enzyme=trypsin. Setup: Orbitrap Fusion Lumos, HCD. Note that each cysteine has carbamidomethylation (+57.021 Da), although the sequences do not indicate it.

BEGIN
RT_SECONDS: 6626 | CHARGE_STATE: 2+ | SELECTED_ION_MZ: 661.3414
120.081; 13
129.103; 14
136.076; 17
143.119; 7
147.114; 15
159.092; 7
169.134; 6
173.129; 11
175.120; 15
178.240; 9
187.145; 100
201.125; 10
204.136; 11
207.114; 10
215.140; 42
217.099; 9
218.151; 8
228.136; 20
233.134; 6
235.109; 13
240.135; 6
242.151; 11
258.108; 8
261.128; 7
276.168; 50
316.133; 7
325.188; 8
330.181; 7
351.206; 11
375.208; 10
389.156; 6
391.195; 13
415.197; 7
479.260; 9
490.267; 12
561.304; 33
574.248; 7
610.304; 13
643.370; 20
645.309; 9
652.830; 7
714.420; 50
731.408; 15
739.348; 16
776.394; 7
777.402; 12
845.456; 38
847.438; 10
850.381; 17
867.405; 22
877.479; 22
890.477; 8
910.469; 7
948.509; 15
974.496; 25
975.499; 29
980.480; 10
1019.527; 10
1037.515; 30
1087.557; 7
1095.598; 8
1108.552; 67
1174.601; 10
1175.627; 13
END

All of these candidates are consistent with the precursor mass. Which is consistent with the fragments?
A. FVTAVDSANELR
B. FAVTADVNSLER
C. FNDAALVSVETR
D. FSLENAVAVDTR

Option D: FSLENAVAVDTR.

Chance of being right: 0.99
Marked peaks: 120.081 immonium F, 175.120 y1, 207.114 a2, 217.099 b2-H2O, 235.109 b2, 242.151 internal AVA, 276.168 y2, 330.181 b3-H2O, 391.195 y3, 490.267 y4, 561.304 y5, 574.248 b5-NH3, 652.830 precursor-NH3++, 731.408 y7, 845.456 y8, 974.496 y9, 975.499 y9 13C